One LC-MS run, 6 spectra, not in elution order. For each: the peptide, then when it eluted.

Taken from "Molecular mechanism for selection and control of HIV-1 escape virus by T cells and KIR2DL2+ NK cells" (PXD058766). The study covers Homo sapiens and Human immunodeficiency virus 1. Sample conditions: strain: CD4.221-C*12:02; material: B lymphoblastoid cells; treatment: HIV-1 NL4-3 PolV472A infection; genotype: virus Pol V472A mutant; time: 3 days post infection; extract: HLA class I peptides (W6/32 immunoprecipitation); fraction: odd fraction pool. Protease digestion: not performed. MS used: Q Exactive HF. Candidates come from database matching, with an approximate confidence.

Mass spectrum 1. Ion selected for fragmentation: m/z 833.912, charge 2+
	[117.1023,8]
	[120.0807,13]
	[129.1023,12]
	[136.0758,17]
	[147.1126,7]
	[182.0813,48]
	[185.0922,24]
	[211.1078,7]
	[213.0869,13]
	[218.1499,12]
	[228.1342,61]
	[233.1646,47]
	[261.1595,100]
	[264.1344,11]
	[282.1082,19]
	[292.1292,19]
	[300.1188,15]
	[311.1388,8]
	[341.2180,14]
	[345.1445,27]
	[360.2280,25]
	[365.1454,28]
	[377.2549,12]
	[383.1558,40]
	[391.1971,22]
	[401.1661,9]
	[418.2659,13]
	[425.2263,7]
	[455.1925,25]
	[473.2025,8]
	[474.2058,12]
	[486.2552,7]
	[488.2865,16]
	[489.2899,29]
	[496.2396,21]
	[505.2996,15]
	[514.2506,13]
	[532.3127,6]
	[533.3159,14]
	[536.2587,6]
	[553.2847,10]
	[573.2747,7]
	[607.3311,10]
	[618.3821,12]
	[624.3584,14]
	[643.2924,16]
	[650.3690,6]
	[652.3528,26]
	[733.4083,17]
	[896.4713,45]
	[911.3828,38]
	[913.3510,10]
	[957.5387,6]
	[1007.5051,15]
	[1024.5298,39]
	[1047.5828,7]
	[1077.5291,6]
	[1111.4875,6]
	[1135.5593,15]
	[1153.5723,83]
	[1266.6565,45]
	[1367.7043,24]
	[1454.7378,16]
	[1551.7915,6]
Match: DPSTLEQYDLSSLAK
Estimated confidence: almost certain
Peaks accounted for: 129.1023 -> y(1)-H2O; 136.0758 -> immonium Y; 147.1126 -> y(1); 185.0922 -> a(2); 213.0869 -> b(2); 218.1499 -> y(2); 264.1344 -> int(QY-CO); 282.1082 -> b(3)-H2O; 292.1292 -> int(QY); 300.1188 -> b(3); 383.1558 -> b(4)-H2O; 401.1661 -> b(4); 418.2659 -> y(4); 486.2552 -> a(5); 496.2396 -> b(5)-H2O; 505.2996 -> y(5); 514.2506 -> b(5); 618.3821 -> y(6); 643.2924 -> b(6); 733.4083 -> y(7); 896.4713 -> y(8); 1007.5051 -> y(9)-NH3; 1024.5298 -> y(9); 1135.5593 -> y(10)-H2O; 1153.5723 -> y(10); 1266.6565 -> y(11); 1367.7043 -> y(12); 1454.7378 -> y(13); 1551.7915 -> y(14)
Eluted at 67.1 min

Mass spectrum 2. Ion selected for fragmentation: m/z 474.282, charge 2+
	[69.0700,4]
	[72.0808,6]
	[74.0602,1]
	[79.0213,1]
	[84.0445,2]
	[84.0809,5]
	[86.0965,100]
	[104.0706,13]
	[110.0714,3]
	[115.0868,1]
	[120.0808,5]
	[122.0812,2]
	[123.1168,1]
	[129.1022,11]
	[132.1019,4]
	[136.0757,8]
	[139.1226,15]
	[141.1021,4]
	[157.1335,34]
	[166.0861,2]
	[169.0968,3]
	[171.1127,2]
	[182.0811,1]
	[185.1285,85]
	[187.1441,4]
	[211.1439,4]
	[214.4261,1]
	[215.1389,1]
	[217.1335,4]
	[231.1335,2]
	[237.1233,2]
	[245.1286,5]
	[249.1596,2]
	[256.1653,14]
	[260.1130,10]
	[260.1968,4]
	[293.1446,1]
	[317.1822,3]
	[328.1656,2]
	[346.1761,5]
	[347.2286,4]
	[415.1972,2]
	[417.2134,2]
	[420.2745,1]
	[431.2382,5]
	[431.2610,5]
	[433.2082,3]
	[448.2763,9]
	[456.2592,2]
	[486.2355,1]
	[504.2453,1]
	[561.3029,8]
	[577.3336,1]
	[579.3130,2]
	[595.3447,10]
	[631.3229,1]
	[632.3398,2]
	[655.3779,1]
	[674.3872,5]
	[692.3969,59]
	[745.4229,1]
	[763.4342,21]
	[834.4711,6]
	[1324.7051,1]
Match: IAAPFTSKL
Estimated confidence: almost certain
Peaks accounted for: 74.0602 -> immonium T; 84.0809 -> immonium K-NH3; 86.0965 -> immonium L/I; 120.0808 -> immonium F; 132.1019 -> y(1); 141.1021 -> int(AP-CO); 157.1335 -> a(2); 169.0968 -> int(AP); 185.1285 -> b(2); 217.1335 -> int(PF-CO); 245.1286 -> int(PF); 256.1653 -> b(3); 260.1968 -> y(2); 317.1822 -> int(TSK); 328.1656 -> int(PFT-H2O); 346.1761 -> int(PFT); 347.2286 -> y(3); 417.2134 -> int(APFT); 433.2082 -> int(PFTS); 448.2763 -> y(4); 561.3029 -> int(PFTSK); 577.3336 -> y(5)-H2O; 595.3447 -> y(5); 674.3872 -> y(6)-H2O; 692.3969 -> y(6); 745.4229 -> y(7)-H2O; 763.4342 -> y(7); 834.4711 -> y(8)
Eluted at 52.2 min

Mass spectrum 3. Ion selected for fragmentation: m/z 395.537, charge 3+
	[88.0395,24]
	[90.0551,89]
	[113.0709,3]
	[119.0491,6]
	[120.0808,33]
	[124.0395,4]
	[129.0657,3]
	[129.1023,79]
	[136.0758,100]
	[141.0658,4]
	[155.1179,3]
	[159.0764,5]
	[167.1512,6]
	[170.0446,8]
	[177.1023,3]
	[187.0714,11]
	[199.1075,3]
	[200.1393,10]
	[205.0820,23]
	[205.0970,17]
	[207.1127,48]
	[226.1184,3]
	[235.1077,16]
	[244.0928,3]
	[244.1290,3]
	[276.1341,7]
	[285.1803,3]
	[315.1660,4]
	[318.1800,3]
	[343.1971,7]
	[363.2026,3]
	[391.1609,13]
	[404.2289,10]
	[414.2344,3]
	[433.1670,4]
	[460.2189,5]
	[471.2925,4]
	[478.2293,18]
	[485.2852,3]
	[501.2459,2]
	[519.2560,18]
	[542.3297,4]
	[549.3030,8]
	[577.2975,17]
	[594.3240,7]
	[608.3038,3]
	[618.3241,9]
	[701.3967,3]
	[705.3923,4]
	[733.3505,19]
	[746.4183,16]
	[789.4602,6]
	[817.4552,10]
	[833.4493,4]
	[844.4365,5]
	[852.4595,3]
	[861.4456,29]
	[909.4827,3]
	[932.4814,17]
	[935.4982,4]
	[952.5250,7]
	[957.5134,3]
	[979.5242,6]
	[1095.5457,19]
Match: YAKDVKFGADA
Estimated confidence: almost certain
Peaks accounted for: 88.0395 -> immonium D; 90.0551 -> y(1); 120.0808 -> immonium F; 129.0657 -> int(GA); 136.0758 -> immonium Y; 177.1023 -> int(FG-CO); 187.0714 -> y(2)-H2O; 200.1393 -> int(AK); 205.0820 -> y(2); 205.0970 -> int(FG); 207.1127 -> a(2); 235.1077 -> b(2); 244.0928 -> int(GAD); 244.1290 -> int(KD); 276.1341 -> int(FGA); 315.1660 -> int(AKD); 343.1971 -> int(KDV); 363.2026 -> b(3); 391.1609 -> int(FGAD); 404.2289 -> int(KFGA); 414.2344 -> int(AKDV); 460.2189 -> b(4)-H2O; 471.2925 -> int(KDVK); 478.2293 -> b(4); 549.3030 -> a(5); 577.2975 -> b(5); 608.3038 -> y(6); 705.3923 -> b(6); 852.4595 -> b(7); 909.4827 -> b(8); 932.4814 -> y(9)-H2O; 1095.5457 -> b(10)
Eluted at 34.8 min

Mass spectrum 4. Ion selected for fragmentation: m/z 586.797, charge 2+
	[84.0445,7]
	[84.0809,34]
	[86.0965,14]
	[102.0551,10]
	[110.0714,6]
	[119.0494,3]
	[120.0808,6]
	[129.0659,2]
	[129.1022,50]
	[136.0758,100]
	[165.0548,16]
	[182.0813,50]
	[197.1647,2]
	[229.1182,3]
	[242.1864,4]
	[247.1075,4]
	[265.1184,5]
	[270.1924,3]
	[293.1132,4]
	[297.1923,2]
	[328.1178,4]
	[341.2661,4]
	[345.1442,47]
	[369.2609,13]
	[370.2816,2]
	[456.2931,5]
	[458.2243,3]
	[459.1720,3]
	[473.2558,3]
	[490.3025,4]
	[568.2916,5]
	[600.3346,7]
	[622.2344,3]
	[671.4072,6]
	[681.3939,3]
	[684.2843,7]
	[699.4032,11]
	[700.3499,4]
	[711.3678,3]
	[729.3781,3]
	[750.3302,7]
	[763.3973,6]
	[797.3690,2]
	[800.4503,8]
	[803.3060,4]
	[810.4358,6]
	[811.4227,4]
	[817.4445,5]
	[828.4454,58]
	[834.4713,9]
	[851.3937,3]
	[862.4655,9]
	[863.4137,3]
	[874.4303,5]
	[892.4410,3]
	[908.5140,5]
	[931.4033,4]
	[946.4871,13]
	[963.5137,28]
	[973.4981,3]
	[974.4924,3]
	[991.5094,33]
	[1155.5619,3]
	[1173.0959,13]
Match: KIKDDVEYY
Estimated confidence: almost certain
Peaks accounted for: 84.0445 -> immonium E-H2O; 84.0809 -> immonium K-NH3; 86.0965 -> immonium L/I; 102.0551 -> immonium E; 136.0758 -> immonium Y; 182.0813 -> y(1); 229.1182 -> int(VE); 242.1864 -> b(2); 265.1184 -> int(EY-CO); 293.1132 -> int(EY); 345.1442 -> y(2); 370.2816 -> b(3); 458.2243 -> int(KDDV); 459.1720 -> int(DDVE); 600.3346 -> b(5); 671.4072 -> a(6); 681.3939 -> b(6)-H2O; 699.4032 -> b(6); 800.4503 -> a(7); 803.3060 -> y(6); 810.4358 -> b(7)-H2O; 811.4227 -> b(7)-NH3; 828.4454 -> b(7); 931.4033 -> y(7); 963.5137 -> a(8); 973.4981 -> b(8)-H2O; 991.5094 -> b(8)
Eluted at 37.6 min

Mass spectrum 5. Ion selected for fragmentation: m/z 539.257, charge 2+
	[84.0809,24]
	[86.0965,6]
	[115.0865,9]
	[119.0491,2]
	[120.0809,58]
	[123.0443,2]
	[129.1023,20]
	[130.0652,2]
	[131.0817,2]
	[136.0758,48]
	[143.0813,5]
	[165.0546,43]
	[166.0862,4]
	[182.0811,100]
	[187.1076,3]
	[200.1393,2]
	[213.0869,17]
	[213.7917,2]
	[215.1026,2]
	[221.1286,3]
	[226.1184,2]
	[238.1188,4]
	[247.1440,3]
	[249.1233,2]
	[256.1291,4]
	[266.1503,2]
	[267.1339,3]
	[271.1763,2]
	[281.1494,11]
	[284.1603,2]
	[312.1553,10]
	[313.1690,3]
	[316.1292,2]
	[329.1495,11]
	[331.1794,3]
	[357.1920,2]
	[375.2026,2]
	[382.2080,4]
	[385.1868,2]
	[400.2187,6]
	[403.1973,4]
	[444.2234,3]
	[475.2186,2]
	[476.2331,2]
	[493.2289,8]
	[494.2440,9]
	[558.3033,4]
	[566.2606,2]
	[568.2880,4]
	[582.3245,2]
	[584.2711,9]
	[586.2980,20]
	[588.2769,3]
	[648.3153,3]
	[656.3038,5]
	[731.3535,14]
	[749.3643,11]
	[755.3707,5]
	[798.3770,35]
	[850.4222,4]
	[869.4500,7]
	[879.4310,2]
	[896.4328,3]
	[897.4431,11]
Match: KAMYPGTFY
Estimated confidence: almost certain
Peaks accounted for: 84.0809 -> immonium K-NH3; 120.0809 -> immonium F; 136.0758 -> immonium Y; 182.0811 -> y(1); 200.1393 -> b(2); 221.1286 -> int(TF-CO); 238.1188 -> int(PGT-H2O); 249.1233 -> int(TF); 256.1291 -> int(PGT); 313.1690 -> b(3)-H2O; 329.1495 -> y(2); 331.1794 -> b(3); 403.1973 -> int(PGTF); 476.2331 -> b(4)-H2O; 494.2440 -> b(4); 566.2606 -> y(5)-H2O; 584.2711 -> y(5); 648.3153 -> b(6); 731.3535 -> b(7)-H2O; 749.3643 -> b(7); 896.4328 -> b(8)
Likely co-fragmented peptide: AAKEWPDVY (2+), giving 143.0813 -> b(2); 271.1763 -> b(3); 281.1494 -> y(2); 400.2187 -> b(4); 493.2289 -> y(4); 586.2980 -> b(5); 798.3770 -> b(7); 897.4431 -> b(8)
Eluted at 52.2 min

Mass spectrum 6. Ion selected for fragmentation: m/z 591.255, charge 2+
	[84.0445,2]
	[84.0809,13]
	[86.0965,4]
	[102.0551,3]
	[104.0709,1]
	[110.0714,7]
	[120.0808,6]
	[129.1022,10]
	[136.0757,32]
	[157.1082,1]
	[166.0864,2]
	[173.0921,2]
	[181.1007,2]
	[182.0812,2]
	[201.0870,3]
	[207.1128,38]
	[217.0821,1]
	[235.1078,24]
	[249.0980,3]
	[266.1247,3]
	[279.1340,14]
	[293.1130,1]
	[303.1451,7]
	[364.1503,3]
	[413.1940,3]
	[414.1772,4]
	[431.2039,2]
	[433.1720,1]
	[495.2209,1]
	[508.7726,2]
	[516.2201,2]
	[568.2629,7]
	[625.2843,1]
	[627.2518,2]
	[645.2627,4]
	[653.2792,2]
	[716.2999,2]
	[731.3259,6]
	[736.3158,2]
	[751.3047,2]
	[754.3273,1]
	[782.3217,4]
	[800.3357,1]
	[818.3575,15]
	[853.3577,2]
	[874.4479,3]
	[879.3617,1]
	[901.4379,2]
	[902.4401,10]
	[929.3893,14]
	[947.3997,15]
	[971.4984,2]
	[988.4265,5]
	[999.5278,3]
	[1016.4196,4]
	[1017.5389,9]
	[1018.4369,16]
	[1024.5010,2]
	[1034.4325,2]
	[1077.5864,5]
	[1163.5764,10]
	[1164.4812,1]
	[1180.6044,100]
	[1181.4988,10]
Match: YAESYHQHF
Estimated confidence: almost certain
Peaks accounted for: 84.0445 -> immonium E-H2O; 102.0551 -> immonium E; 110.0714 -> immonium H; 120.0808 -> immonium F; 136.0757 -> immonium Y; 166.0864 -> y(1); 173.0921 -> int(AE-CO); 201.0870 -> int(AE); 207.1128 -> a(2); 217.0821 -> int(ES); 235.1078 -> b(2); 266.1247 -> int(HQ); 303.1451 -> y(2); 364.1503 -> b(3); 413.1940 -> y(3)-H2O; 414.1772 -> y(3)-NH3; 431.2039 -> y(3); 433.1720 -> b(4)-H2O; 516.2201 -> int(SYHQ); 568.2629 -> y(4); 731.3259 -> y(5); 751.3047 -> b(6); 818.3575 -> y(6); 879.3617 -> b(7); 929.3893 -> y(7)-H2O; 947.3997 -> y(7); 988.4265 -> a(8); 1016.4196 -> b(8); 1018.4369 -> y(8); 1181.4988 -> prec
Eluted at 34.5 min